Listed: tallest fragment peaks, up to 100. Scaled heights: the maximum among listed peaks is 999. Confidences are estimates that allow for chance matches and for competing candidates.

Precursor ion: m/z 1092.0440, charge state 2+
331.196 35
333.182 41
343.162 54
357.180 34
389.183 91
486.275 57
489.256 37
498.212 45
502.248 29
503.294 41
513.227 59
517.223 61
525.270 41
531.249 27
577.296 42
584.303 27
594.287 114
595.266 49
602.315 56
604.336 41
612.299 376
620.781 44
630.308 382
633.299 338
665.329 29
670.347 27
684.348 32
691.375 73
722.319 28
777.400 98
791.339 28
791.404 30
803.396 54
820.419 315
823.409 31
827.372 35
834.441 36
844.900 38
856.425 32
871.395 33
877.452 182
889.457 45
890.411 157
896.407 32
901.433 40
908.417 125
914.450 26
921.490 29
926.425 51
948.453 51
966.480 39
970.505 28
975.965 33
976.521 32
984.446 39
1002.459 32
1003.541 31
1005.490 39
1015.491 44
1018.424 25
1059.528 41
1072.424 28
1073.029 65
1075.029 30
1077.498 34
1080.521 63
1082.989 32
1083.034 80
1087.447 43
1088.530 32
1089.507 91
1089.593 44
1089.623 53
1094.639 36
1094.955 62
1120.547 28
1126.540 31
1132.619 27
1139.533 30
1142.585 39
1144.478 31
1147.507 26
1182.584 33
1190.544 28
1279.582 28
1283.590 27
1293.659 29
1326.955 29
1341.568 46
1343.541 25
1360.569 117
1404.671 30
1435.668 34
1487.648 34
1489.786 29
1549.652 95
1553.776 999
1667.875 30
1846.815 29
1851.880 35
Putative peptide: GGEVSSIPYGM[Oxidation]IVWSTGIGTR (0.99)
PTMs: oxidation on M11
Calculated monoisotopic mass: 2182.0729 Da
Precursor error: +0.3 ppm
Explained intensity: 42%
Cleavages seen: 12 of 20
Observed mass: 2182.073 Da
Fragment matches:
- 333.182: y3
- 343.162: b4
- 486.275: y5-NH3
- 503.294: y5
- 517.223: b6
- 602.315: a7
- 604.336: y6
- 612.299: b7-H2O
- 630.308: b7
- 691.375: y7
- 777.400: y14++
- 877.452: y8
- 890.411: b9
- 970.505: y18++
- 976.521: y9
- 1083.034: precursor-H2O++
- 1089.593: y10
- 1293.659: y12
- 1489.786: y14-CH4SO
- 1553.776: y14

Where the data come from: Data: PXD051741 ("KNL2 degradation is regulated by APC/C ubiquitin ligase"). The biological material was derived from Arabidopsis thaliana. Protease used: trypsin. Acquired on maXis.